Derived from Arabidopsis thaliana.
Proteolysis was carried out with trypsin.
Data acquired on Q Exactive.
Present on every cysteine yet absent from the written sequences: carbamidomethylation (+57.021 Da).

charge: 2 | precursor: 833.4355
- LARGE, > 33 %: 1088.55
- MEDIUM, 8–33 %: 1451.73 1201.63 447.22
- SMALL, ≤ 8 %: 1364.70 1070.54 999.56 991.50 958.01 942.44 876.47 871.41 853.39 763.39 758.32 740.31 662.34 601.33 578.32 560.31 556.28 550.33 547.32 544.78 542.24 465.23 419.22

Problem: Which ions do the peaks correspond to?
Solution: y5 (547.32) | y6 (662.34) | y7 (763.39) | y8 (876.47) | y9 (991.50) | y10 (1088.55) | y10^2 (544.78) | y11 (1201.63) | y11^2 (601.33) | y12 (1364.70) | y13 (1451.73) | b4 (465.23) | b5 (578.32) | y10-H2O (1070.54) | b4-H2O (447.22) | b5-H2O (560.31)

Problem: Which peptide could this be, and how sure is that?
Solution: TLSYLPDLTDSELAK
Conf.: 0.99

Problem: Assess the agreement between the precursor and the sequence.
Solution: Referenced to the computed m/z of 833.4327, the error is +3.3 ppm.

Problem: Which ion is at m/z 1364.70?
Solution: The annotation at m/z 1364.70 is y12, which stands for the last 12 residues (YLPDLTDSELAK), charge 1+.